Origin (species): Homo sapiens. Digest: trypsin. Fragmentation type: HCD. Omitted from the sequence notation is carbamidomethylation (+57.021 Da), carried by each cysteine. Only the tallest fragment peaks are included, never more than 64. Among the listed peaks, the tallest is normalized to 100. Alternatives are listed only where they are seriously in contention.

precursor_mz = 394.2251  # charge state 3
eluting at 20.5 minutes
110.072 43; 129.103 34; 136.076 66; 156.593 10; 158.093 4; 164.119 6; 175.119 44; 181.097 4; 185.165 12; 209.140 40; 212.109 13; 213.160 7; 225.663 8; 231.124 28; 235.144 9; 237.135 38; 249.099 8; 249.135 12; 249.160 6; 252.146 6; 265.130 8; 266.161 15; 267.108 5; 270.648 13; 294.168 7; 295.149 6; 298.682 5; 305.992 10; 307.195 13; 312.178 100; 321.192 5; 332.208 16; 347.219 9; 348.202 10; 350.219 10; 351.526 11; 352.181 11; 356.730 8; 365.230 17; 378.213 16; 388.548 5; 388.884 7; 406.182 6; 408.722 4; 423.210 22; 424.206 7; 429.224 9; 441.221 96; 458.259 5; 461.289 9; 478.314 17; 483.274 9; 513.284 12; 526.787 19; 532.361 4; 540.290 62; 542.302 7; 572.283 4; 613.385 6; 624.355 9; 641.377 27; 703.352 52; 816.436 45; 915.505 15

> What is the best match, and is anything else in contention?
{"KHVLYVEHR": "99%"}

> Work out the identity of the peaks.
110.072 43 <H immonium>; 129.103 34 <n/a>; 136.076 66 <Y immonium>; 156.593 10 <y2++>; 158.093 4 <y1-NH3+>; 164.119 6 <n/a>; 175.119 44 <y1+>; 181.097 4 <n/a>; 185.165 12 <int VL-CO>; 209.140 40 <int HV-CO>; 212.109 13 <y3-H2O++>; 213.160 7 <int VL>; 225.663 8 <n/a>; 231.124 28 <n/a>; 235.144 9 <n/a>; 237.135 38 <int HV>; 249.099 8 <int EH-H2O>; 249.135 12 <b2-NH3+>; 249.160 6 <n/a>; 252.146 6 <n/a>; 265.130 8 <n/a>; 266.161 15 <b2+>; 267.108 5 <int EH>; 270.648 13 <y4++>; 294.168 7 <y2-H2O+>; 295.149 6 <y2-NH3+>; 298.682 5 <n/a>; 305.992 10 <n/a>; 307.195 13 <n/a>; 312.178 100 <y2+>; 321.192 5 <b5++>; 332.208 16 <n/a>; 347.219 9 <b3-H2O+>; 348.202 10 <b3-NH3+>; 350.219 10 <int HVL>; 351.526 11 <y8+++>; 352.181 11 <y5++>; 356.730 8 <n/a>; 365.230 17 <b3+>; 378.213 16 <n/a>; 388.548 5 <precursor-NH3+++>; 388.884 7 <precursor-NH3+++ iso1>; 406.182 6 <n/a>; 408.722 4 <y6++>; 423.210 22 <y3-H2O+>; 424.206 7 <n/a>; 429.224 9 <n/a>; 441.221 96 <y3+>; 458.259 5 <y7++>; 461.289 9 <b4-NH3+>; 478.314 17 <b4+>; 483.274 9 <n/a>; 513.284 12 <int HVLY>; 526.787 19 <y8++>; 532.361 4 <n/a>; 540.290 62 <y4+>; 542.302 7 <n/a>; 572.283 4 <n/a>; 613.385 6 <a5+>; 624.355 9 <b5-NH3+>; 641.377 27 <b5+>; 703.352 52 <y5+>; 816.436 45 <y6+>; 915.505 15 <y7+>